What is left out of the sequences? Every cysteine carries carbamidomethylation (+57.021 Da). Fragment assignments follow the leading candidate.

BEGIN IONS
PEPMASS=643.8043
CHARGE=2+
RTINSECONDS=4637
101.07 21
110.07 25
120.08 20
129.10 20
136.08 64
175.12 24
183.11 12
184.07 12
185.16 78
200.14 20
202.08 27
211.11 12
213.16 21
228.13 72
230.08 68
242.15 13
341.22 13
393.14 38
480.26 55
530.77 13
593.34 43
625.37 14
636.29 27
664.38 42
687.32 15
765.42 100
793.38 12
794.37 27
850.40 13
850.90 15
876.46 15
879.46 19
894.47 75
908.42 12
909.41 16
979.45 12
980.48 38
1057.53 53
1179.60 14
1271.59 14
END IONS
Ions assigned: 175.12 y1 +R, 480.26 y4 +GTF, 593.34 y5 +I, 664.38 y6 +A, 765.42 y7 +T, 894.47 y8 +E, 1057.53 y9 +Y, 230.08 b2 +ND, 393.14 b3 +Y, 876.46 y8-18, 202.08 a2, 242.15 internal-AIG, 120.08 imm F, 136.08 imm Y
Shortlist:
1. NDYETAIGTFR: confident, 99%
Modifications: none | Precursor error: +0.1 ppm | Neutral mass: 1285.594 Da

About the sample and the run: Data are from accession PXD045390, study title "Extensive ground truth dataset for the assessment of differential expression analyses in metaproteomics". Enzyme used for proteolysis: trypsin. Instrument = Orbitrap Exploris 480; fragmentation = HCD.